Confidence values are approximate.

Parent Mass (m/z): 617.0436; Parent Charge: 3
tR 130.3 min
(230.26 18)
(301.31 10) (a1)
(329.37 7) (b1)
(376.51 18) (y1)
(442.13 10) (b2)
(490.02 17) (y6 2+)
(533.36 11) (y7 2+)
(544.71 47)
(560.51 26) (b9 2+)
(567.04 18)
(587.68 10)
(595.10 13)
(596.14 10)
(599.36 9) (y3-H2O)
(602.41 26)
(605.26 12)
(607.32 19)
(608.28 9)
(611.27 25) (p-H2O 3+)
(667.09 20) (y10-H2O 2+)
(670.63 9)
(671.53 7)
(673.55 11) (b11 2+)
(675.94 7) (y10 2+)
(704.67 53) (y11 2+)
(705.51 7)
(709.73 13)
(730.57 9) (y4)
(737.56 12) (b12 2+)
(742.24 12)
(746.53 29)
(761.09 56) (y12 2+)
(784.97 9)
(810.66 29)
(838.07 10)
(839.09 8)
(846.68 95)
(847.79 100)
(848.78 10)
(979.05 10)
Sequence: [TMT6plex]-VLGATLSPELIQK[TMT6plex] and a sodium ion in place of a proton (+21.982 Da), position not fixed by the fragments
Conf.: 0.90

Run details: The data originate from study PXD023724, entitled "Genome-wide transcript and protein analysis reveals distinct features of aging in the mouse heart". Sample from Mus musculus. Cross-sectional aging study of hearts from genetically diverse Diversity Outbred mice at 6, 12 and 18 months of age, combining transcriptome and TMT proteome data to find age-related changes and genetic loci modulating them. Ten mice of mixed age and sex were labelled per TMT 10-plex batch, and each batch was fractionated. Conditions of this sample: strain: Diversity Outbred; material: heart; mixed in run: 10 mice of ages 6, 12 and 18 months, both sexes. Proteolysis: trypsin. Mass spectrometer Orbitrap Fusion, fragmentation CID. Fragment tolerance: 0.5 m/z.